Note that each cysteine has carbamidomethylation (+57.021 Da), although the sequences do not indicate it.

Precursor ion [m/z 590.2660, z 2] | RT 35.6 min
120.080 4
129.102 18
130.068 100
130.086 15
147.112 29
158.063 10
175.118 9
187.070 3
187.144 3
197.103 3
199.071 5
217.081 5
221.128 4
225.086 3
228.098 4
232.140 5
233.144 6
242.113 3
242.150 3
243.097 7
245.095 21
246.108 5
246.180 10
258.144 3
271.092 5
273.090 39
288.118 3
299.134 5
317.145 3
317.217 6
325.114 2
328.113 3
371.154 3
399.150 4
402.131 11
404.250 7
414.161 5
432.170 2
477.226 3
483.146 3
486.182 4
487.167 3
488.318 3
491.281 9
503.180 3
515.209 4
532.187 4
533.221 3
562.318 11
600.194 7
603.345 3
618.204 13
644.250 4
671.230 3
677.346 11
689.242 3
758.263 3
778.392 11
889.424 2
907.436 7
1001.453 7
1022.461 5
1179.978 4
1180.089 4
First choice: (+26)-MDETDASSAVK
Assignment confidence: 0.85
Also possible: something else, 0.15
Theoretical neutral mass: 1178.5125 Da; Mass error: +4.2 ppm; Bonds covered: 10 of 10; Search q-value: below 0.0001; Order not shown by the fragments: none
Peak annotations:
mz,ion
147.112,y1
246.180,y2
317.217,y3
404.250,y4
491.281,y5
562.318,y6
677.346,y7
778.392,y8
907.436,y9
1022.461,y10
158.063,b1
273.090,b2
402.131,b3
503.180,b4
618.204,b5
689.242,b6
129.102,y1-H2O
130.086,y1-NH3
889.424,y9-H2O
600.194,b5-H2O
671.230,b6-H2O
758.263,b7-H2O
130.068,a1
245.095,a2
187.070,int. DA
199.071,int. TD-H2O
217.081,int. TD
228.098,int. ASS-H2O
246.108,int. ASS
258.144,int. SAV
288.118,int. TDA
317.145,int. ASSA

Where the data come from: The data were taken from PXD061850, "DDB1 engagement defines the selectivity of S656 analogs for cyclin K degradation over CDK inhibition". The sample derives from Homo sapiens. Sample details: strain: OCI-AML5; material: cells. Proteins were subjected to digestion with trypsin. Fragment spectra were generated by HCD and measured on Q Exactive HF.